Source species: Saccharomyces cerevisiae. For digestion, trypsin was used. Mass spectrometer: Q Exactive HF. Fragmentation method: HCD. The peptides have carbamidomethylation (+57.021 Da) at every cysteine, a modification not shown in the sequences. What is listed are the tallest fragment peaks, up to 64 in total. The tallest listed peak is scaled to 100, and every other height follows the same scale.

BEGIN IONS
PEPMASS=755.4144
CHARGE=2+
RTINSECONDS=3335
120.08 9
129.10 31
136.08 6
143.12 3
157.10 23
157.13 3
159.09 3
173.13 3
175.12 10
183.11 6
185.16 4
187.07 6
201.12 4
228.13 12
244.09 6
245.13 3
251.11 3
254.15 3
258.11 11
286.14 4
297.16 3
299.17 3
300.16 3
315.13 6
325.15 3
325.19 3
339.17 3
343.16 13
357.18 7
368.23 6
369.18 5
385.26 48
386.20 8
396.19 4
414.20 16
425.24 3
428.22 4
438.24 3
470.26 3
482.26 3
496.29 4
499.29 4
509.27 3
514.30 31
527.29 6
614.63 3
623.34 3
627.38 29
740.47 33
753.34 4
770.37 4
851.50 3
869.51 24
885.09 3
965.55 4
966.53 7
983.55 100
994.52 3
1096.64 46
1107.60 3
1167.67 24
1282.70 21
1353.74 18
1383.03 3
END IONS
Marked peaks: [(175.12, "y1 +R"), (385.26, "y3 +PI"), (514.30, "y4 +E"), (627.38, "y5 +L"), (740.47, "y6 +L"), (869.51, "y7 +E"), (983.55, "y8 +N"), (1096.64, "y9 +I"), (1167.67, "y10 +A"), (1282.70, "y11 +D"), (1353.74, "y12 +A"), (157.10, "b2 +GV"), (228.13, "b3 +A"), (343.16, "b4 +D"), (414.20, "b5 +A"), (527.29, "b6 +I"), (770.37, "b8 +NE"), (496.29, "y4-H2O"), (851.50, "y7-H2O"), (965.55, "y8-H2O"), (966.53, "y8-NH3"), (325.15, "b4-H2O"), (396.19, "b5-H2O"), (509.27, "b6-H2O"), (753.34, "b8-NH3"), (129.10, "a2"), (386.20, "a5"), (499.29, "a6"), (187.07, "int AD"), (244.09, "int NE"), (258.11, "int ADA"), (286.14, "int VAD"), (299.17, "int AIN"), (300.16, "int DAI"), (339.17, "int INE-H2O"), (357.18, "int INE"), (428.22, "int AINE"), (470.26, "int INEL")]
Candidate peptides:
* GVADAINELLEPIR - firm
Modifications: none
Molecular formula: C66H112N18O22
Theoretical neutral mass: 1508.8199 Da
Mass error: -3.7 ppm
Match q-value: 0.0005
Organism: Saccharomyces cerevisiae
Peptide ends: one end was not made by the enzyme
Residues the ladder does not order: G1-V2, P12-I13